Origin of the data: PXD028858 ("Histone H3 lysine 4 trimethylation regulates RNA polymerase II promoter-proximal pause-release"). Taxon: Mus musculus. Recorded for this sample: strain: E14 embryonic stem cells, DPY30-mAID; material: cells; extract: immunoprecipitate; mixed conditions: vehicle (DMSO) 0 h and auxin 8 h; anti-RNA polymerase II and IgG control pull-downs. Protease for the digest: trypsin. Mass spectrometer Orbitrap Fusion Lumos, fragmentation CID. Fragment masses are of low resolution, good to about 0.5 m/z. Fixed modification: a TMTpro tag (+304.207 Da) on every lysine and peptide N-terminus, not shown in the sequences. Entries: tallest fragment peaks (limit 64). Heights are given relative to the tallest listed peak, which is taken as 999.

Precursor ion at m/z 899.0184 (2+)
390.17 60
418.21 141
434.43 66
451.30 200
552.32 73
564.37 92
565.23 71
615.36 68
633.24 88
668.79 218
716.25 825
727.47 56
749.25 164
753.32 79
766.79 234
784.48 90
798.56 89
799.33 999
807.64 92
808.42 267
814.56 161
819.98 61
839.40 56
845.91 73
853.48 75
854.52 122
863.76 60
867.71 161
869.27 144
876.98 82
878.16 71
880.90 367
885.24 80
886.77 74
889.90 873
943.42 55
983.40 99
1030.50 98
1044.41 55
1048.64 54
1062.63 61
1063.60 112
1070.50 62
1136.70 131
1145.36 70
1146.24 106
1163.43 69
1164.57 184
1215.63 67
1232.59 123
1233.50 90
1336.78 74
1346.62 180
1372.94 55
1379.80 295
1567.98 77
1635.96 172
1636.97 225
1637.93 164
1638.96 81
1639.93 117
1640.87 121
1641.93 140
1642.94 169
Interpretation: IFSTTESYLK - very high, 99%
PTMs: only the fixed ones
Chemical formula: C71[13C]14H135N13[15N]4O24
Monoisotopic mass: 1796.0217 Da
Precursor mass error: +0.3 ppm
Bonds covered: 8 of 9
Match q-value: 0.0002
Source protein: Nuclear cap-binding protein subunit 1 (Ncbp1, Q3UYV9)
Residues: 195-204
Taxon: Mus musculus
Precursor neutral mass: 1796.022 Da
Peak identities: 451.30 is y1+, 564.37 is y2+, 727.47 is y3+, 814.56 is y4+, 943.42 is y5+, 1044.41 is y6+, 1232.59 is y8+, 1379.80 is y9+, 418.21 is b1+, 753.32 is b4+, 854.52 is b5+, 983.40 is b6+, 1070.50 is b7+, 1346.62 is b9+, 434.43 is y1-NH3+, 390.17 is a1+, 889.90 is parent-H2O++